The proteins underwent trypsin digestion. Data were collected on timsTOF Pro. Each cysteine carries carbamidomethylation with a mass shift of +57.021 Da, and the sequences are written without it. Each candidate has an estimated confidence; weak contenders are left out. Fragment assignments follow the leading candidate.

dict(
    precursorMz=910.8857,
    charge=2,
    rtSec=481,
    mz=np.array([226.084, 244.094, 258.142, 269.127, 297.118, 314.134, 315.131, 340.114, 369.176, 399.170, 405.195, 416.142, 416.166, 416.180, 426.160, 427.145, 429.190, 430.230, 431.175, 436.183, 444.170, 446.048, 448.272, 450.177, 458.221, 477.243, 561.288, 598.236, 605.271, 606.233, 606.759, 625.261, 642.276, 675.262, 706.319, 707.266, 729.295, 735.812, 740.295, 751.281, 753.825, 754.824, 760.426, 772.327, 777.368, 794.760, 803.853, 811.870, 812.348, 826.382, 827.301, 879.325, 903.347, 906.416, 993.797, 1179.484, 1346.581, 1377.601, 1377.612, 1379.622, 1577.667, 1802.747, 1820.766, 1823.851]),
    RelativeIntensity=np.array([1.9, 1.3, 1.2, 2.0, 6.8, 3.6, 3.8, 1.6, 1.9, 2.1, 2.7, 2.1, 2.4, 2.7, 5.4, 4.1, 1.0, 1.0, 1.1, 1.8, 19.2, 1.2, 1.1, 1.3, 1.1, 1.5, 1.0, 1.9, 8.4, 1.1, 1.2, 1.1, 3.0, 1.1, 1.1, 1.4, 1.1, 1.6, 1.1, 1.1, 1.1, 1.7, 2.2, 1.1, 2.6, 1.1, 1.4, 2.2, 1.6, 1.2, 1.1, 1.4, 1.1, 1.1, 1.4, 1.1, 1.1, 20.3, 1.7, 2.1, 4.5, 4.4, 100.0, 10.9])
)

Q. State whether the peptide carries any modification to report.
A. No reportable modification.

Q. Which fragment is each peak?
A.
- 405.195: y_3
- 605.271: y_5
- 706.319: y_6
- 777.368: y_7
- 906.416: y_8
- 1179.484: y_11
- 1377.601: y_13
- 753.825: y_14 2+
- 1577.667: y_15
- 244.094: b_2
- 315.131: b_3
- 444.170: b_4
- 642.276: b_6
- 258.142: y_2-H2O
- 458.221: y_4-H2O
- 226.084: b_2-H2O
- 297.118: b_3-H2O
- 426.160: b_4-H2O
- 427.145: b_4-NH3
- 827.301: b_8-NH3
- 416.180: a_4
- 1820.766: parent
- 314.134: internal PTD
- 431.175: internal EATE

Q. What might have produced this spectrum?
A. ENAEPTDSAEATEAEEK
Reliability: 0.99
Could also be: n/a

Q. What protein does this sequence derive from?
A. Mitochondrial distribution and morphology protein 38 (MDM38, Q08179), residues 489 to 505.

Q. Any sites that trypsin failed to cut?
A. Missed sites: 0.

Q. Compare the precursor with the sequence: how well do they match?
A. With a calculated m/z of 910.8871, the error comes to -1.5 ppm.